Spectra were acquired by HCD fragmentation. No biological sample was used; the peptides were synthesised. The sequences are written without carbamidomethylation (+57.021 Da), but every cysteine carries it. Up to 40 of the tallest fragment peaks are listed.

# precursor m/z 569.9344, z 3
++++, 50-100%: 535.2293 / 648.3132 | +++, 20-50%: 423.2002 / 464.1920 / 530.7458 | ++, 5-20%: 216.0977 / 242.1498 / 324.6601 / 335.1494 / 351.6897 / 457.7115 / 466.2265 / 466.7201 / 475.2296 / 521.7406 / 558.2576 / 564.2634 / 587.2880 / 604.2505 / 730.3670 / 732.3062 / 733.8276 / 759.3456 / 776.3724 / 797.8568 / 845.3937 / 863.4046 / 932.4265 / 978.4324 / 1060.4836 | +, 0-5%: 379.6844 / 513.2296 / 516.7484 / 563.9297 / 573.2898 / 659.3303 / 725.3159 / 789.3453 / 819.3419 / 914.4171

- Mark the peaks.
  335.15	y2+
464.19	y3+
535.23	y4+
648.31	y5+
324.66	y5++
776.37	y6+
863.40	y7+
978.43	y8+
733.83	y12++
797.86	y13++
242.15	b2+
659.33	b5+
730.37	b6+
845.39	b7+
423.20	b7++
932.43	b8+
466.72	b8++
1060.48	b9+
530.75	b9++
587.29	b10++
759.35	y6-NH3+
379.68	y6-H2O++
725.32	y12-NH3++
789.35	y13-NH3++
914.42	b8-H2O+
457.71	b8-H2O++
521.74	b9-H2O++
563.93	p-H2O+++
564.26	p-NH3+++
216.10	internal SQ

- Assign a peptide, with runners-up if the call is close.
  IQRCTADSQLAECR [99%]

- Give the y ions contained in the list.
  y2, y3, y4, y5, y6, y7, y8, y12 and y13.

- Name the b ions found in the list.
  b2, b5, b6, b7, b8, b9 and b10.

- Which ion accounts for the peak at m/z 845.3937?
  Peak m/z 845.3937 -> b7+: the first 7 residues (IQRCTAD), charge 1+.